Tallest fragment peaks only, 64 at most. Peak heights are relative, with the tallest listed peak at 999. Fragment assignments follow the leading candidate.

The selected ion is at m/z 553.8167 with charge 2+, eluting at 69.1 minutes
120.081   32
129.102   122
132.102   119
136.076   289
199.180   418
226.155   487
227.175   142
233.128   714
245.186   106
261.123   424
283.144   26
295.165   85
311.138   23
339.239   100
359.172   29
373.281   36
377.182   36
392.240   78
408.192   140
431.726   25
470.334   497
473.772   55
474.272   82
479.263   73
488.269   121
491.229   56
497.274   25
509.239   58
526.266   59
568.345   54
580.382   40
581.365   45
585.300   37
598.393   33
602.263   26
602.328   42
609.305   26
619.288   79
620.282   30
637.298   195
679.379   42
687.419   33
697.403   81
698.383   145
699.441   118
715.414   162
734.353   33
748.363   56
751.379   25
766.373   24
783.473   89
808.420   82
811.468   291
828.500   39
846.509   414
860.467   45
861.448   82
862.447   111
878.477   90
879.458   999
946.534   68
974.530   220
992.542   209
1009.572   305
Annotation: [(120.081, "imm F"), (132.102, "y1"), (136.076, "imm Y"), (226.155, "PK internal"), (233.128, "a2"), (245.186, "y2"), (261.123, "b2"), (283.144, "YF-CO internal"), (311.138, "YF internal"), (339.239, "PKL internal"), (359.172, "FTQ-H2O internal"), (373.281, "y3"), (377.182, "FTQ internal"), (408.192, "b3"), (431.726, "b7²⁺"), (470.334, "y4"), (479.263, "b8-H2O²⁺"), (488.269, "b8²⁺"), (491.229, "b4-H2O"), (509.239, "b4"), (581.365, "y5-NH3"), (598.393, "y5"), (609.305, "a5"), (619.288, "b5-H2O"), (637.298, "b5"), (699.441, "y6"), (734.353, "b6"), (828.500, "y7-H2O"), (846.509, "y7"), (862.447, "b7"), (992.542, "y8-NH3"), (1009.572, "y8")]
Peptide call: PYFTQPKLL (confidence 0.99)
Formula: C55H83N11O13; Calculated monoisotopic mass: 1105.6172 Da; Explained intensity: 57%; Backbone bonds with an ion: 8 of 8; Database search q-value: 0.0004; Organism: Homo sapiens; Observed mass: 1105.619 Da; Order not shown by the fragments: none
Further peaks fit a co-eluting peptide: LLAERDLYL (2+, m/z 553.32): b2 227.175, y2 295.165, y5 679.379, b6 698.383, y6 808.420, b7 811.468, y7 879.458, b8 974.530

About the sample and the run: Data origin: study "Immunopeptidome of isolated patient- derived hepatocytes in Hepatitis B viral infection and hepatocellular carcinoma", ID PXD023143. The sample originates from Homo sapiens. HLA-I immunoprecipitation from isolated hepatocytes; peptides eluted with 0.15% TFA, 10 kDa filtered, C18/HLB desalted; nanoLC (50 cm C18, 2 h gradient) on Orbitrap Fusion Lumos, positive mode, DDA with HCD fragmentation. Sample conditions: extract: HLA-I bound peptides (immunoprecipitation). These peptides were analyzed without prior protease digestion. Acquisition: HCD on Orbitrap Fusion Lumos.